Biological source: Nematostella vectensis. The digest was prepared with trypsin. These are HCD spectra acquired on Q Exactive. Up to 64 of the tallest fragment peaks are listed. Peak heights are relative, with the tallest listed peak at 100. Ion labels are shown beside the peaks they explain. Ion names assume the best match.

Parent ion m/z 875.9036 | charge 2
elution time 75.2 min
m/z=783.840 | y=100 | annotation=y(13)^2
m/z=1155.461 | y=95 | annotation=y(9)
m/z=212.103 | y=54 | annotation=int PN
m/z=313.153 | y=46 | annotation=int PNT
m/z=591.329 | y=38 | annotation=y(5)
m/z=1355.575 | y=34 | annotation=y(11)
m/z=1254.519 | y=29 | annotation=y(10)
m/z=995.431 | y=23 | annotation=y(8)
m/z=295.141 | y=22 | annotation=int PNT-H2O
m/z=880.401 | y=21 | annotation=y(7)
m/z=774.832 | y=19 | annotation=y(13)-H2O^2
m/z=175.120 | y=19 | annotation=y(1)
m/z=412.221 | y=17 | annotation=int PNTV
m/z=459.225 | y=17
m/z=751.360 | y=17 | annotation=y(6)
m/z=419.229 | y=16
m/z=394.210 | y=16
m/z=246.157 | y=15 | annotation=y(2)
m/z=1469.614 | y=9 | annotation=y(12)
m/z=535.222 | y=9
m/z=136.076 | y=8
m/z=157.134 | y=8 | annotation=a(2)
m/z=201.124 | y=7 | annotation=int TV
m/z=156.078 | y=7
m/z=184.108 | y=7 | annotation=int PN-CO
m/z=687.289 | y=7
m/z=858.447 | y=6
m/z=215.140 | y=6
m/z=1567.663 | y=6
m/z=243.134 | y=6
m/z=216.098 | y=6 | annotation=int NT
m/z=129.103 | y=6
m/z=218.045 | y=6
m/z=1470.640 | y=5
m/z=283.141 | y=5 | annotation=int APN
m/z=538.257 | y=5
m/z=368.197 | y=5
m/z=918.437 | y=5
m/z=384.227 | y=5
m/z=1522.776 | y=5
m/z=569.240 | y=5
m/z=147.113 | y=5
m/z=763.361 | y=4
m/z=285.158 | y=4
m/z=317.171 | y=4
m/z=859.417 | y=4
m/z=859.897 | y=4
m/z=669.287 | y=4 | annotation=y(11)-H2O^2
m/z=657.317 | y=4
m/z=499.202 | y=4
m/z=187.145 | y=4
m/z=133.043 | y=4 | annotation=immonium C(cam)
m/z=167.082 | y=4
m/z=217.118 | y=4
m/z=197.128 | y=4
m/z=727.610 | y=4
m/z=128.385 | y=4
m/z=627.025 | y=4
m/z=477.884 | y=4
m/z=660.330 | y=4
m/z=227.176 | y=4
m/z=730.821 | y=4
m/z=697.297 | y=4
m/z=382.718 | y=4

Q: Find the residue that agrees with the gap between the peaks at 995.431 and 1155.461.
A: The gap equals 160.030 and corresponds to cysteine (C) with carbamidomethylation, which has a residue mass of 160.031.

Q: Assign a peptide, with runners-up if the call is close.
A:
- LAPNTVC(+57.02)DEC(+57.02)PTFAR [0.99]